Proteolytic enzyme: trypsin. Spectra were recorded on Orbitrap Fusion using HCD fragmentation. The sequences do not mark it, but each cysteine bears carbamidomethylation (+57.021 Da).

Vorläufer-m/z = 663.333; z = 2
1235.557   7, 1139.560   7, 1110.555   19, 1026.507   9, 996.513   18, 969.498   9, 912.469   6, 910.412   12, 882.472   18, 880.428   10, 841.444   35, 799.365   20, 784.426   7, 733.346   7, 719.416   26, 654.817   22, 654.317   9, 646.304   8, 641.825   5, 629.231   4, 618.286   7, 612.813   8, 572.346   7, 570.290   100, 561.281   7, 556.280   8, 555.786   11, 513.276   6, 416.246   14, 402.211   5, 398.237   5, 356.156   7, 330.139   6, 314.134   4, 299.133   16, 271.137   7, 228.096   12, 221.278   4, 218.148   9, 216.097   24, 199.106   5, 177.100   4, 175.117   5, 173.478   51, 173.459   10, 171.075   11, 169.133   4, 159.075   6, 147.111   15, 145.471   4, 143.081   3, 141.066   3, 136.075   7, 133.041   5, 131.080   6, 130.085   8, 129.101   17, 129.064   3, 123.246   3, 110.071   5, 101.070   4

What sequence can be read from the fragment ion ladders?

Taking the precursor at m/z 663.333 with its charge of 2+, we get a neutral mass of 1324.651 Da.

Here is the y series, read from the C-terminus and starting from water plus a proton (19.018):
y1 147.111: +128.093 = K
y2 218.148: +71.037 = A
y4 416.246: +198.098 = a gap consistent with P + T
y5 572.346: +156.100 = R
y6 719.416: +147.070 = F
y7 882.472: +163.056 = Y
y8 996.513: +114.041 = N
y9 1110.555: +114.042 = N
Going from the last y ion to the whole peptide (MH+): 215.10 = a gap consistent with N + T, or Q + S

b fragments, read from the N-terminus, starting with one proton (1.007):
b2 216.097: +215.090 = a gap consistent with N + T, or Q + S
b3 330.139: +114.042 = N
b? 910.412: +580.273 = a gap of unknown composition

Sequence with mass gaps: [gap 215.090]NNYFR[gap 198.098]AK.

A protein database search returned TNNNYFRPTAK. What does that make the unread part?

215.090 = TN (calculated 215.091)
198.098 = PT (calculated 198.100)
The peptide's calculated mass is 1324.652 Da.

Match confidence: firm
Peak assignments: 129.101 (y1-18), 130.085 (y1-17), 136.075 (imm(Y)), 147.111 (y1), 216.097 (b2), 218.148 (y2), 330.139 (b3), 398.237 (y4-18), 416.246 (y4), 555.786 (y9(2+)), 572.346 (y5), 612.813 (y10(2+)), 654.317 (precursor-18(2+)), 654.817 (precursor-17(2+)), 719.416 (y6), 882.472 (y7), 910.412 (b7), 996.513 (y8), 1110.555 (y9)